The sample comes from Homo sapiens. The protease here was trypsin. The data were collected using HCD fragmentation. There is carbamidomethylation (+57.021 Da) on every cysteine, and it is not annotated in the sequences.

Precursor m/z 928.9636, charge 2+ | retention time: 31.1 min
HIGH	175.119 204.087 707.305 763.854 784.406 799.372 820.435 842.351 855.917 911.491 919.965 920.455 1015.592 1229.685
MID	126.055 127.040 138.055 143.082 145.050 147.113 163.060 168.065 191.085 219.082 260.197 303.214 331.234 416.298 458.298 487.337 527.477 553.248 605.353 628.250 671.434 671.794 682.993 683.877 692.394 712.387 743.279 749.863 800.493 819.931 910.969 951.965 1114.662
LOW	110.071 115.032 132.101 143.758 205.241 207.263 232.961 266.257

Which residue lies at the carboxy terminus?
The residue is arginine (R).

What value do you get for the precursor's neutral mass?
The calculation (m/z − 1.00728) × 2 returns 1855.913 Da.

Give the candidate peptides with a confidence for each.
SMAGSGHN(deam)VSQEALAIKR
Est. probability: 0.99

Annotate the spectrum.
175.12 is y1 | 303.21 is y2 | 416.30 is y3 | 487.34 is y4 | 800.49 is y7 | 1015.59 is y9 | 1114.66 is y10 | 1229.69 is y11 | 683.88 is y12^2 | 712.39 is y13^2 | 784.41 is y15^2 | 819.93 is y16^2 | 219.08 is b2 | 628.25 is b7 | 743.28 is b8 | 842.35 is b9 | 191.09 is a2 | 919.97 is p-18^2 | 920.46 is p-17^2 | 110.07 is imm H | 820.44 is y16^2 iso1

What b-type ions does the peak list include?
b2, b7, b8 and b9.

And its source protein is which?
CMP-N-acetylneuraminate-beta-galactosamide-alpha-2,3-sialyltransferase 4 (ST3GAL4, Q11206), residues 303 to 320.

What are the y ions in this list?
y1, y2, y3, y4, y7, y9, y10, y11, y12, y13, y15 and y16.